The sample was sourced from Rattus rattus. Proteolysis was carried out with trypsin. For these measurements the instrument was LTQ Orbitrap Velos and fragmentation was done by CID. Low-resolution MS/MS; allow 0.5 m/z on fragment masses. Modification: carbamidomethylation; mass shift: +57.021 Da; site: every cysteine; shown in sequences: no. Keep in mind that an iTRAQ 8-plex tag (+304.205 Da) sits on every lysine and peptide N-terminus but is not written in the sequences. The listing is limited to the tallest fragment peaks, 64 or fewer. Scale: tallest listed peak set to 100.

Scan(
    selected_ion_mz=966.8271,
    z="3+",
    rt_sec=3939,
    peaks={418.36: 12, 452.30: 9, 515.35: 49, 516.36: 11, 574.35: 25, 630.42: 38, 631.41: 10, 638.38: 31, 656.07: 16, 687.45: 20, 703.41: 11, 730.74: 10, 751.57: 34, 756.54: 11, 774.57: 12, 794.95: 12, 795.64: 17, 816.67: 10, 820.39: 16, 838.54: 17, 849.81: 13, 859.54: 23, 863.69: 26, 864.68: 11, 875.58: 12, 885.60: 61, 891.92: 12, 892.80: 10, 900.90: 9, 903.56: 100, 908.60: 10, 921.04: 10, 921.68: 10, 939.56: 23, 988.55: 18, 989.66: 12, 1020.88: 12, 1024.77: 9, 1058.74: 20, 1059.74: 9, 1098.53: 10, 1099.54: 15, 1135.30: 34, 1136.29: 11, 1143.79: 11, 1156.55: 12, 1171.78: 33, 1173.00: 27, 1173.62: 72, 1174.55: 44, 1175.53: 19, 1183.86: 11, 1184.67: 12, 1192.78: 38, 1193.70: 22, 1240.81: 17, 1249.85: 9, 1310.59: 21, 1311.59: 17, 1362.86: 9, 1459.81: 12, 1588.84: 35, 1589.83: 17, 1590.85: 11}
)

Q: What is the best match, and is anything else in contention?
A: LREIELLCQEHGQENDDLVQR (very high, 99%)

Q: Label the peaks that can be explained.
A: 418.36 is b1+, 515.35 is y4+, 516.36 is y4+ M+1, 574.35 is b2+, 630.42 is y5+, 631.41 is y5+ M+1, 656.07 is y11++, 703.41 is b3+, 730.74 is b9++, 794.95 is b10++, 816.67 is b4+, 859.54 is y7+, 863.69 is b11++, 891.92 is b12++, 921.04 is y15++, 988.55 is y8+, 989.66 is y8+ M+1, 1020.88 is b14++, 1058.74 is b6+, 1059.74 is b6+ M+1, 1098.53 is y18++ or y9-H2O+, 1099.54 is y9-NH3+, 1135.30 is b16++, 1143.79 is a7+, 1156.55 is y10-NH3+, 1171.78 is b7+, 1173.62 is y10+, 1174.55 is y10+ M+1, 1183.86 is b17-H2O++, 1192.78 is b17++, 1310.59 is y11+, 1311.59 is y11+ M+1, 1362.86 is b20++, 1459.81 is b9+, 1588.84 is b10+, 1589.83 is b10+ M+1

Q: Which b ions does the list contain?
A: b1, b2, b3, b4, b6, b7, b9, b10, b11, b12, b14, b16, b17 and b20.